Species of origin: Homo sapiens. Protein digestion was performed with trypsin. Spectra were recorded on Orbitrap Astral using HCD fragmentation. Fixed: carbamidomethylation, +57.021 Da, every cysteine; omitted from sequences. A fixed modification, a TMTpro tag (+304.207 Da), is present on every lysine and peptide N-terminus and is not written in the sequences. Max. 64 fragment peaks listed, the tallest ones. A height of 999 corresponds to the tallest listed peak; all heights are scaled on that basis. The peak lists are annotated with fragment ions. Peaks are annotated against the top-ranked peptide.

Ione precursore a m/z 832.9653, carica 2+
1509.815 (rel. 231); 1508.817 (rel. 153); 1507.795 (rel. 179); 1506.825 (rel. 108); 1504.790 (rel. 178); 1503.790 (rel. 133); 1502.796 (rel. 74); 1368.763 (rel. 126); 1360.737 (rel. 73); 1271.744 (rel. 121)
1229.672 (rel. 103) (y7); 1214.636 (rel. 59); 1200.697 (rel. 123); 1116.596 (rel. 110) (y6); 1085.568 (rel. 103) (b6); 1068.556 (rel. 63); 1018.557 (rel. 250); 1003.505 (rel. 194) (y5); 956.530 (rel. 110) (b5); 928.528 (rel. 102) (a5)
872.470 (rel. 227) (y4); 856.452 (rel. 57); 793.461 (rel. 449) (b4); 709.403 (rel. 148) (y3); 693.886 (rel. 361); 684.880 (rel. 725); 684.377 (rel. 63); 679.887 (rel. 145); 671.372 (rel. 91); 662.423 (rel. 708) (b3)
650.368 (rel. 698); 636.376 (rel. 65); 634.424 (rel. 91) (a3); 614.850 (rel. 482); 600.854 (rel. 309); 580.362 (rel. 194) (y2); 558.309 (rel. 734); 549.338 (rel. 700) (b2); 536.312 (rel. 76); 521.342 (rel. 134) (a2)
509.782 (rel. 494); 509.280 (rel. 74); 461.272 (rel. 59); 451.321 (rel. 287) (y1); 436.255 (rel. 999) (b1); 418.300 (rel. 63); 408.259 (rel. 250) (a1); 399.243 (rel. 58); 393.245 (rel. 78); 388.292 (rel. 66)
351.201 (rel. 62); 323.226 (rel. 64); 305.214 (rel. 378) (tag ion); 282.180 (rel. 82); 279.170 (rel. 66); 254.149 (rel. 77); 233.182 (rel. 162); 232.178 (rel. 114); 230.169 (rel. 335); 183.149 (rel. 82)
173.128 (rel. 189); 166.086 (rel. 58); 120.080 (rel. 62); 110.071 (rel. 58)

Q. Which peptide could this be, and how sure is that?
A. {"MILMYEEK": 0.99}